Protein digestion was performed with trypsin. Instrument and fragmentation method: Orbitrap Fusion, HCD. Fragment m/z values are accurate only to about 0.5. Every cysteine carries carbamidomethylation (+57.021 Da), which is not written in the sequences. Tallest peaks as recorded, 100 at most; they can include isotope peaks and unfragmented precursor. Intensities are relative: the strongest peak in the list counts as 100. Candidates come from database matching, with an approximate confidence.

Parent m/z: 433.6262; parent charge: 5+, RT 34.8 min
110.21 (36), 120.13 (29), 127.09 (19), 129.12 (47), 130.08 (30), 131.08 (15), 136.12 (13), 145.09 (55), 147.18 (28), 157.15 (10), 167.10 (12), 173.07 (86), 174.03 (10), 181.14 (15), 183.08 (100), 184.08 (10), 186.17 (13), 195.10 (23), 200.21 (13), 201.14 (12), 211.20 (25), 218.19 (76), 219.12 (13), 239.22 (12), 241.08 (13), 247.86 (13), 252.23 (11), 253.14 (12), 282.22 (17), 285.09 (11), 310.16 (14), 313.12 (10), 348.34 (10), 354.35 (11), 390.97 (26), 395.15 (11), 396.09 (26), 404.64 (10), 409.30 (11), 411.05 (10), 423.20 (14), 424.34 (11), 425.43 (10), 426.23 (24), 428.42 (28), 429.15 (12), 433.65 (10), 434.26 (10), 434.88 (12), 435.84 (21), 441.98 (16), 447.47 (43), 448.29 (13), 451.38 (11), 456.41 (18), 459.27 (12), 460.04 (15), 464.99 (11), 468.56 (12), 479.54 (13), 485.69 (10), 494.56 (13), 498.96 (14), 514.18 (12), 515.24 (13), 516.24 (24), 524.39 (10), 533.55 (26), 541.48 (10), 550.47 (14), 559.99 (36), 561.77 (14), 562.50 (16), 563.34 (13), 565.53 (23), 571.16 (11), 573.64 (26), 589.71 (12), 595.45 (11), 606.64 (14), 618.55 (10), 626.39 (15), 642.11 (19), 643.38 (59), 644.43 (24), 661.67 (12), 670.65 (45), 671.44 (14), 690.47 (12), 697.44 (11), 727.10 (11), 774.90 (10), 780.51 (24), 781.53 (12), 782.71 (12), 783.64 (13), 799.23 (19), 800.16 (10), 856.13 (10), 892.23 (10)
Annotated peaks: {"147.18": "y1", "218.19": "y2", "643.38": "y6", "780.51": "y7", "642.11": "y11²⁺", "670.65": "y12²⁺", "447.47": "y12³⁺", "727.10": "y13²⁺", "799.23": "y15²⁺", "856.13": "y16²⁺", "173.07": "b2", "441.98": "b10²⁺", "129.12": "y1-H2O", "200.21": "y2-H2O", "145.09": "a2", "110.21": "H immonium", "644.43": "y6 isotope", "781.53": "y7 isotope"}
Peptide matches:
1. ATPIANGSLGHDIHHPRGDAK [confident, 99%]
Mods: none; Elemental formula: C92H146N32O29; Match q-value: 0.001; Termini: one end was not made by the enzyme